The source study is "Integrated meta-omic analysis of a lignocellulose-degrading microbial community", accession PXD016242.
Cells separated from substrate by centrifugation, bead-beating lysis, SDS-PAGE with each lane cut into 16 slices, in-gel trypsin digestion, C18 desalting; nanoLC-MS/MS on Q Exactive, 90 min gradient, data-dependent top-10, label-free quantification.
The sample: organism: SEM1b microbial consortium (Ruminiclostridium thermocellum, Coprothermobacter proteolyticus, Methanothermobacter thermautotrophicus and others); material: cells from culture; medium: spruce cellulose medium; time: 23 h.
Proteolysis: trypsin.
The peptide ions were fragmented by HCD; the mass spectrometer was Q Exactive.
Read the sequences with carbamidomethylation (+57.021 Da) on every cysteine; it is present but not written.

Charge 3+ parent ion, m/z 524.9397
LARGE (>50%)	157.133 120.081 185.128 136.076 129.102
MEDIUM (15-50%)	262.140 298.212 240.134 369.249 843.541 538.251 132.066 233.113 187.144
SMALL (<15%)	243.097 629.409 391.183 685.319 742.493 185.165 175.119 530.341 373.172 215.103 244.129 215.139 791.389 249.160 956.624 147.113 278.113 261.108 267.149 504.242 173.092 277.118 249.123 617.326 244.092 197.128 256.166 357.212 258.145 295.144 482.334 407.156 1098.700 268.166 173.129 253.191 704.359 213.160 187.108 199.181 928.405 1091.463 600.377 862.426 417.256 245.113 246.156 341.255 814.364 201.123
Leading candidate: AIIALYNEFFEKD, 99%
Modifications: none
Formula: C75H109N15O22
Monoisotopic mass: 1571.7872 Da
Precursor mass error: +6.4 ppm
Share of listed intensity explained: 61%
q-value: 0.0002
Source protein: Aspartokinase (lysC, L7VND7)
Organism: Thermoclostridium stercorarium
Measured neutral mass: 1571.797 Da
Matched peaks:
  262.140 y(2)
  391.183 y(3)
  538.251 y(4)
  685.319 y(5)
  814.364 y(6)
  928.405 y(7)
  1091.463 y(8)
  185.128 b(2)
  298.212 b(3)
  369.249 b(4)
  482.334 b(5)
  244.129 y(2)-H2O
  245.113 y(2)-NH3
  373.172 y(3)-H2O
  157.133 a(2)
  341.255 a(4)
  240.134 int EK-H2O
  244.092 int NE
  249.123 int EF-CO
  258.145 int EK
  267.149 int FF-CO
  277.118 int EF
  278.113 int YN
  295.144 int FF
  407.156 int YNE
  120.081 imm. F
  136.076 imm. Y